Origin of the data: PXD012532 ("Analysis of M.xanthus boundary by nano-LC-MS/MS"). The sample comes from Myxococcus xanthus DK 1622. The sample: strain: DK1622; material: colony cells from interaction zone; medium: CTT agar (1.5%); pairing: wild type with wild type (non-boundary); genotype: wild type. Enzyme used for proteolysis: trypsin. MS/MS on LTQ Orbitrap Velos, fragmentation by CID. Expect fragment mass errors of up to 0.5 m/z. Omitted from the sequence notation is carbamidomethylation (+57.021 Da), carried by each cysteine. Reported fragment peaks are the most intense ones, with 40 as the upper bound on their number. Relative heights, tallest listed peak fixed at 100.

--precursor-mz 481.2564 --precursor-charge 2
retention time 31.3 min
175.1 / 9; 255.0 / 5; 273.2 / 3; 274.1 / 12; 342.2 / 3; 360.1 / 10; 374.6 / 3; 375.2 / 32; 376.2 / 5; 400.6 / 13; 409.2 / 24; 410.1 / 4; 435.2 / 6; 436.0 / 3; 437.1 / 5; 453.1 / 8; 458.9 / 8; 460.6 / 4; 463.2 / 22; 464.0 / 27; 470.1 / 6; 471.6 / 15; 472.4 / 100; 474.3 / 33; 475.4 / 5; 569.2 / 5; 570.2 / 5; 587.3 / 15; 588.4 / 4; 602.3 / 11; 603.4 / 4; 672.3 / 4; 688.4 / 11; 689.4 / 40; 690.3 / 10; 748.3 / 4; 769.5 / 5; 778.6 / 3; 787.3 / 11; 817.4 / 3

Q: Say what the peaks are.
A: y1 +R = 175.1, y2 +V = 274.1, y3 +T = 375.2, y4 +V = 474.3, y5 +Q = 602.3, y6 +S = 689.4, y7 +Q = 817.4, y7 2+ = 409.2, b3 +GSQ = 273.2, b4 +S = 360.1, b6 +QV = 587.3, b7 +T = 688.4, b8 +V = 787.3, y6-NH3 = 672.3, b3-H2O = 255.0, b4-H2O = 342.2, b5-H2O = 470.1, b6-H2O = 569.2, b8-H2O = 769.5, p-H2O 2+ = 472.4, y3 isotope = 376.2, y4 isotope = 475.4, b6 isotope = 588.4, y5 isotope = 603.4, y6 isotope = 690.3

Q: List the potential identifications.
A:
1. GSQSQVTVR - 99%

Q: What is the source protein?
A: DUF4440 domain-containing protein (MXAN_4269, Q1D4H9), residues 90 to 98.